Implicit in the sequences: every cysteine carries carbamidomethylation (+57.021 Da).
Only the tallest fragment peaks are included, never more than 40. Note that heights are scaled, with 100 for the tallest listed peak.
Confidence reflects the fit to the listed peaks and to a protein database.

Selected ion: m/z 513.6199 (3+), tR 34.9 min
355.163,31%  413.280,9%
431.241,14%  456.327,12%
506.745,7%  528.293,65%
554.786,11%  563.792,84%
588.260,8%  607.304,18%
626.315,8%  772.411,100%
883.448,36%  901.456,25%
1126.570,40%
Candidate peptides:
* VLLSPQEPFPHFK: 0.99
Modifications: none
Elemental formula: C75H111N17O18
Calculated mass: 1537.8293 Da
Mass error: +5.6 ppm
Explained intensity: 94%
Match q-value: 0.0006
Observed mass: 1537.838 Da
Matched peaks: y3 at 431.241; y4 at 528.293; y6 at 772.411; y7 at 901.456; y9 at 1126.570; y9++ at 563.792; y10++ at 607.304; b4 at 413.280; y7-H2O at 883.448; y8-NH3++ at 506.745; y9-H2O++ at 554.786; int(PQE) at 355.163

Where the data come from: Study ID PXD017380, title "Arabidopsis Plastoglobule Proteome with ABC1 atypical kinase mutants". Sample source (organism): Arabidopsis thaliana. Cleavage enzyme: trypsin. Note that the instrument was Q Exactive.